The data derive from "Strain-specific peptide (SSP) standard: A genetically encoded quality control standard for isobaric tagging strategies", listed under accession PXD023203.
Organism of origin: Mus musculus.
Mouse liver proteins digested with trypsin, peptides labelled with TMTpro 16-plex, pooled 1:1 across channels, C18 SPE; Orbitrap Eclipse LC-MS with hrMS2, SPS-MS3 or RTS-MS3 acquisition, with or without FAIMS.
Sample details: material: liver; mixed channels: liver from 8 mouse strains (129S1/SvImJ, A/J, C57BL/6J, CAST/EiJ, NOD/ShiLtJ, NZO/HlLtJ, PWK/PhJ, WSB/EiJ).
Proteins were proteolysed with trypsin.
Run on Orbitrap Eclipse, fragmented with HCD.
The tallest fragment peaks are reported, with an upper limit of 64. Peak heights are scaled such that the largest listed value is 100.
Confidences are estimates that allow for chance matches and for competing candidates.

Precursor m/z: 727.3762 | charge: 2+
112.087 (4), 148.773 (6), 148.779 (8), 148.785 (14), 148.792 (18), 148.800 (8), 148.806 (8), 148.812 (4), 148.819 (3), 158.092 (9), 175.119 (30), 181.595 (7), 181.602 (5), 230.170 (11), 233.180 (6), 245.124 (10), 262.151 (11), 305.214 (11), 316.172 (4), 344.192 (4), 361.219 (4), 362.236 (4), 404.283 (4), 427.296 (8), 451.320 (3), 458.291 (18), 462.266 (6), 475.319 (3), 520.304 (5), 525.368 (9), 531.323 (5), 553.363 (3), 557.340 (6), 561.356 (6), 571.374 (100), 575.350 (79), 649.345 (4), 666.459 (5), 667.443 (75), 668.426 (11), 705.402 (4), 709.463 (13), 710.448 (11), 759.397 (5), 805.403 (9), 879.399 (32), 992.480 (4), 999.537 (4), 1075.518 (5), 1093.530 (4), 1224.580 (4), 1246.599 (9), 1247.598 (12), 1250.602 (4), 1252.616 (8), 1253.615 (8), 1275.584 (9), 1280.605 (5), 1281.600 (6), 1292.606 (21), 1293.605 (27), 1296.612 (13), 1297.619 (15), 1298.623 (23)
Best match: (tmtpro)-GGTES(fo)DLTVSR (probable)
Modified residues: a TMTpro tag on the N-terminus and formylation on S5 | Formula: C53[13C]7H101N15[15N]2O24 | Theoretical neutral mass: 1452.7381 Da | Intensity explained: 30% | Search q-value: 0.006 | Species: Mus musculus | Observed mass: 1452.738 Da | Residues the ladder does not order: G2-T3, S5-D6
Fragment annotation:
y1 175.119
y2 262.151
y3 361.219
y4 462.266
y5 575.350
y7 805.403
b1 362.236
b3 520.304
b4 649.345
b6 879.399
b7 992.480
b8 1093.530
y1-NH3 158.092
y2-NH3 245.124
y3-NH3 344.192
y5-H2O 557.340
b8-H2O 1075.518
imm R-NH3 112.087
intact tag 305.214